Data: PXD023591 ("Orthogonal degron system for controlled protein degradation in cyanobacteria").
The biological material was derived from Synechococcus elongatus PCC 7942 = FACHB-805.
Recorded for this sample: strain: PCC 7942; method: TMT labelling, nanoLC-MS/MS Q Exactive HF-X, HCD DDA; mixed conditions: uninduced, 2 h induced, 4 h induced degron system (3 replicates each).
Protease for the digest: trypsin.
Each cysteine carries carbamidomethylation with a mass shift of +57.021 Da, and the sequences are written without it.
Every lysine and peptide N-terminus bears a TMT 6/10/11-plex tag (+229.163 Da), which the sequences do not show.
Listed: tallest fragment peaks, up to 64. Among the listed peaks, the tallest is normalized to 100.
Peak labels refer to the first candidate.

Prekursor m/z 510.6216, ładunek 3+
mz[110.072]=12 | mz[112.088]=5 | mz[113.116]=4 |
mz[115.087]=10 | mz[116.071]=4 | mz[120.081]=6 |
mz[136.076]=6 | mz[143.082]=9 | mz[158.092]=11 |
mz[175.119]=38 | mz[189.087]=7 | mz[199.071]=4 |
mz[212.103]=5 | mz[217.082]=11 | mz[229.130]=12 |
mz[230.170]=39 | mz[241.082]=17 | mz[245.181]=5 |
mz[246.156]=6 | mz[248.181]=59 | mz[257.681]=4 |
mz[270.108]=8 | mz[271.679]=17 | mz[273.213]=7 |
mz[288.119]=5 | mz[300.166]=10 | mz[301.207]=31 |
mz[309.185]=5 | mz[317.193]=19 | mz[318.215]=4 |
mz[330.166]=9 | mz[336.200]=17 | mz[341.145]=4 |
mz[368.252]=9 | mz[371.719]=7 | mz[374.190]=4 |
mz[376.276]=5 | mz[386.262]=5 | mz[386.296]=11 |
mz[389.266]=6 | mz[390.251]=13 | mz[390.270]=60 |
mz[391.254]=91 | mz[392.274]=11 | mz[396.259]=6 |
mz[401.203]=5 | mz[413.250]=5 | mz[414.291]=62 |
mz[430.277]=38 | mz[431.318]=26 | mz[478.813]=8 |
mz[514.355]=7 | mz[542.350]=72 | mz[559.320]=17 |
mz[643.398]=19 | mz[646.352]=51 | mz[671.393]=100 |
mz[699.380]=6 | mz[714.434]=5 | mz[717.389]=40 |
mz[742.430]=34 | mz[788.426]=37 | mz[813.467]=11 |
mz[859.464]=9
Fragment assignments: y1 at 175.12; y2 at 246.16; y3 at 317.19; y4 at 430.28; y5 at 559.32; y6 at 646.35; y7 at 717.39; y8 at 788.43; y9 at 859.46; b1 at 301.21; b2 at 414.29; b3 at 542.35; b4 at 671.39; b5 at 742.43; b6 at 813.47; y1-NH3 at 158.09; y2-NH3 at 229.13; y3-NH3 at 300.17; y4-NH3 at 413.25; y7-H2O at 699.38; a1 at 273.21; a2 at 386.30; a3 at 514.36; a4 at 643.40; a5 at 714.43; internal-AA-CO at 115.09; internal-AA at 143.08; internal-SE-CO at 189.09; internal-SE-H2O at 199.07; internal-SE at 217.08; internal-ASE-H2O at 270.11; internal-ASE at 288.12; internal-SEL at 330.17; internal-ASEL at 401.20; Imm-R-NH3 at 112.09; whole tag at 230.17
First choice: ALQEAAASELAAR (confidence 0.99)
Theoretical neutral mass: 1528.8412 Da
Precursor mass error: +1.1 ppm
Share of listed intensity explained: 65%
Order taken from the database: none